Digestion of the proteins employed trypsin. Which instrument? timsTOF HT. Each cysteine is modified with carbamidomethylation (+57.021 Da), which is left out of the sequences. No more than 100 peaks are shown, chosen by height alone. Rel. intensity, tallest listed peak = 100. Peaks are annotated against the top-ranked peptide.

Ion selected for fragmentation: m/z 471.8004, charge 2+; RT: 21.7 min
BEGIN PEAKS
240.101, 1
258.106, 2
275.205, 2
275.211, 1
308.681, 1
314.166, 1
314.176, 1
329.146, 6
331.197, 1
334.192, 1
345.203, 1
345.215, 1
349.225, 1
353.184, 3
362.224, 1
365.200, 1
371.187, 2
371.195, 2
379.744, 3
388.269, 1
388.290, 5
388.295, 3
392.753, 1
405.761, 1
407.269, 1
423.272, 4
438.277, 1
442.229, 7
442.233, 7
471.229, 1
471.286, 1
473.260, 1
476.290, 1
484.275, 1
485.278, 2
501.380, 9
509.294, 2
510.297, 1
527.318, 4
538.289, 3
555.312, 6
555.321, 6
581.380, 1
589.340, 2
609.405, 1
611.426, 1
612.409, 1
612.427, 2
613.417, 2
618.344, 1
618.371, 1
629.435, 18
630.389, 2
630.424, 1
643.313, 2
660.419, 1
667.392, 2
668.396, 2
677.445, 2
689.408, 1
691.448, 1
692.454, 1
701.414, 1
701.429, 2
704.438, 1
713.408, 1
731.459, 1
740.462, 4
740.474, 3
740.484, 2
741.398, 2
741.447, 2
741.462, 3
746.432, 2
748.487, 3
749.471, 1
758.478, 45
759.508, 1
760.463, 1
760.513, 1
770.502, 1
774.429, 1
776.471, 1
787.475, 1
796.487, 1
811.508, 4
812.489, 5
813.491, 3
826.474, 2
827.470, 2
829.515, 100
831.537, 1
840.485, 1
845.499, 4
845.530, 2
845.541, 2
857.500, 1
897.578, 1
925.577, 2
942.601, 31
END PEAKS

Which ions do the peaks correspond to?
{"275.205": "y2+", "314.176": "b3+", "329.146": "internal AEQ", "353.184": "internal EQI-H2O", "371.195": "internal EQI", "379.744": "y6++", "388.290": "y3+", "442.229": "b4+", "484.275": "internal EQII", "501.380": "y4+", "527.318": "a5+", "538.289": "b5-NH3+", "555.312": "b5+", "612.409": "y5-NH3+", "629.435": "y5+", "740.462": "y6-H2O+", "741.447": "y6-NH3+", "758.478": "y6+", "796.487": "b7+", "811.508": "y7-H2O+", "812.489": "y7-NH3+", "813.491": "y7-NH3+ 13C", "829.515": "y7+", "942.601": "precursor+"}

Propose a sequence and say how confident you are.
{"IAEQIIKK": "high, 99%"}

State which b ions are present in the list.
b3, b4, b5 and b7.

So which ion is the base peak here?
m/z: 829.515 | Ion: y7+ | Description: the last 7 residues (AEQIIKK), charge 1+

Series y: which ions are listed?
y2, y3, y4, y5, y6 and y7.

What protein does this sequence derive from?
N-acetylmuramoyl-L-alanine amidase (D1631_06580, A0A3M7TF58), residues 128 to 135; the same sequence is also encoded elsewhere (other genes: 1).